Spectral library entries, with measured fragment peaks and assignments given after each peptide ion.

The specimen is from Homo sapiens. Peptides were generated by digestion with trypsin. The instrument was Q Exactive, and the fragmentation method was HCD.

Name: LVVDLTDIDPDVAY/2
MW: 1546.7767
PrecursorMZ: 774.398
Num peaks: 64
104.053 13
120.081 21
136.076 31 Y immonium
143.118 8
165.054 6
171.113 4
171.149 5
173.128 5
182.081 37 y1
183.149 5
185.129 3
185.165 6 a2
201.123 6
213.086 15
213.160 14 b2
215.139 100
228.135 4
229.118 12
245.076 4
253.118 34 y2
258.144 6
284.159 6
312.155 5 int. PDV
328.114 6 int. DPD
367.233 79
378.201 18
383.195 5 int. PDVA
395.228 92
403.004 3
427.180 6 int. DPDV
427.252 6 b4
442.725 6
443.233 4
498.218 6
519.239 4
530.297 5
540.346 5 b5
558.286 12
559.279 4
560.260 5
564.264 5 y5
588.197 4
592.273 4
631.250 4
674.302 16
675.318 7
728.327 4
756.404 19 b7
757.297 13
770.423 6
772.376 15
776.331 5
793.384 5
794.377 6
869.504 23 b8
884.437 49
984.525 28 b9
985.507 6
986.529 7
1069.520 5
1196.583 20 b11
1197.606 7
1242.559 4
1243.573 5
Posterior probability: 99%

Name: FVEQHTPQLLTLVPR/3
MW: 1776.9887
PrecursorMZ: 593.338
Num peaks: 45
110.071 5 H immonium
120.081 32 F immonium
175.118 4 y1
188.646 4
213.158 4 int. LV
215.138 6 int. LT
219.150 43 a2
229.793 4
247.144 6 b2
272.172 8 y2
320.312 4
355.069 16
371.241 18 y3
460.288 6
460.772 5
484.109 4
484.242 12 b8^2
484.323 34 y4
484.733 6
496.218 8 int. EQHT
527.281 5
540.776 6 b9^2
560.572 5
560.898 7
585.372 100 y5
595.276 4
595.359 48
660.398 6
698.455 45 y6
701.906 5 y12^2
721.334 5
742.349 14 b6
743.520 5
748.913 8
757.419 7 y13-H2O^2
758.412 6
766.428 7 y13^2
811.531 19 y7
820.438 29
821.431 7
967.469 27 b8
1036.655 26 y9
1037.645 23
1080.534 19 b9
1565.807 5
Posterior probability: 99%

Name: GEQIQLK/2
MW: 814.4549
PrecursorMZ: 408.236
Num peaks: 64
101.071 24 Q immonium
102.055 15 E immonium
110.071 90
116.071 11
120.081 22
123.011 13
129.066 7
129.102 79 y1-H2O
130.086 19 y1-NH3
136.076 25
141.066 51
143.118 6
147.113 36 y1
159.076 62 a2
159.089 6
159.112 31
166.061 11
169.097 5
175.118 13
185.056 19
187.071 33 b2
197.129 6
226.154 19
237.135 20
240.133 5
244.166 29
249.098 7
249.160 10
253.073 13
260.197 19 y2
271.085 13
309.181 5
353.180 9
371.226 18 y3-NH3
388.253 7 y3
393.086 25
396.884 18
397.215 13
402.889 36
403.224 15
443.960 46
444.209 27
444.756 35
445.120 23
446.831 5
446.889 100
464.922 15
497.260 6
501.338 24 y4
503.599 6
526.298 11
526.791 10
529.269 10
534.800 18
535.304 34
538.263 19 b5-H2O
595.323 7
603.331 6
603.832 28
612.373 26 y5-NH3
629.393 27 y5
701.320 18
825.435 11
826.437 16
Posterior probability: 98%

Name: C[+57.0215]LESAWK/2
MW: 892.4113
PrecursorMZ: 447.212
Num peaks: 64
102.055 14 E immonium
110.071 10
115.086 13
120.080 42
129.101 25 y1-H2O
130.086 26 y1-NH3
133.042 16 a1
136.075 24
143.117 15
147.112 41 y1
149.023 34
159.091 17 W immonium
167.054 14
173.128 66
175.118 18
176.106 15
187.143 36
197.126 13
199.180 39
201.122 38
215.138 22
221.127 17
229.099 15
229.118 22
243.133 11
244.164 12
246.126 85 a2
272.170 61
274.123 23 b2
304.159 22
316.184 18
333.189 17 y2
359.026 51
360.026 100
361.024 61
362.023 12
374.208 16
414.232 25
430.086 13
438.205 15 parent-H2O^2
444.723 58
445.120 30
491.258 29 y4
510.335 17
523.260 15
582.249 18
602.289 14 y5-H2O
620.300 74 y5
623.418 14
631.360 20
636.344 22
645.363 44
646.356 13
648.303 15
650.353 13
663.302 18
665.332 30
681.357 18
695.330 54
733.376 15 y6
746.403 13
760.402 15
761.395 15
778.406 20
Posterior probability: 98%